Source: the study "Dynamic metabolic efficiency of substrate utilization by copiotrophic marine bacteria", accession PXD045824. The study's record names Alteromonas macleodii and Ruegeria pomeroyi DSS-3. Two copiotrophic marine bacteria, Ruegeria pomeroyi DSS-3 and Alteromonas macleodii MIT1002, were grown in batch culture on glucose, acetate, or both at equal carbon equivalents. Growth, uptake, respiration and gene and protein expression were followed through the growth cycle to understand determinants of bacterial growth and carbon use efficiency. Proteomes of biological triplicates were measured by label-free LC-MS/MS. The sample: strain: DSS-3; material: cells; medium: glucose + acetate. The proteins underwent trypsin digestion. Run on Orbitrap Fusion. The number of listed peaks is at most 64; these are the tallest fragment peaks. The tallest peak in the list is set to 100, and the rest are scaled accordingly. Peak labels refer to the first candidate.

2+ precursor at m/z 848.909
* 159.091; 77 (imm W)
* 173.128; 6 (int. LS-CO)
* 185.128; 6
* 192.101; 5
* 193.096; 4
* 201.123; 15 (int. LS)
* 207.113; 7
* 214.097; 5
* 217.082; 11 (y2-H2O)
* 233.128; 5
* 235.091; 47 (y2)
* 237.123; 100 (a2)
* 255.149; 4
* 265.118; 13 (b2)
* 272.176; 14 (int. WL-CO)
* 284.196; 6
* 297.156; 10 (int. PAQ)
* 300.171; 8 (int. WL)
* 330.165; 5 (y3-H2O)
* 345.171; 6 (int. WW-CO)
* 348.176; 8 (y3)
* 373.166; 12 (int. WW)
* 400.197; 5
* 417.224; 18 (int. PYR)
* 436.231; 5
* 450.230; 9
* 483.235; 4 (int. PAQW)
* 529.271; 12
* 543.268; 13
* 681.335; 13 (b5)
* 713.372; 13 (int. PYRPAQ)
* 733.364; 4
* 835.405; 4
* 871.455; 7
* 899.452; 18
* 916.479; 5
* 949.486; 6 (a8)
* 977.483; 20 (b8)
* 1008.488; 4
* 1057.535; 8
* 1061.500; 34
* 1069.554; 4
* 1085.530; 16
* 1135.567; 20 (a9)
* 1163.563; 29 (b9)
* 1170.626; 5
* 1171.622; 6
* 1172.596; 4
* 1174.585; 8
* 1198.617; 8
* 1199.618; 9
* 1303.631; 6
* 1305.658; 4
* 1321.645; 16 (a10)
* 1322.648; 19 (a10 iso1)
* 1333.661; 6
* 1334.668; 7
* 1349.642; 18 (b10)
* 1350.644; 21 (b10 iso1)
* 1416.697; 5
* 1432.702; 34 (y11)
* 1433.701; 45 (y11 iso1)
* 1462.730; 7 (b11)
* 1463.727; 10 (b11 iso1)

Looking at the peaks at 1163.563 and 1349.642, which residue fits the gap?
The spacing of 186.079 matches tryptophan (W), whose residue mass is 186.079.

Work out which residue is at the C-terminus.
E (glutamate).

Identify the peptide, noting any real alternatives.
TYPYRPAQWWLSE
Confidence in the match: 99%

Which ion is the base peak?
m/z 237.123 is labelled a2, which refers to the first 2 residues (TY), charge 1+, minus CO.

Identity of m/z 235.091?
m/z 235.091, ion y2, the last 2 residues (SE), charge 1+.

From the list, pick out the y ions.
y2, y3 and y11.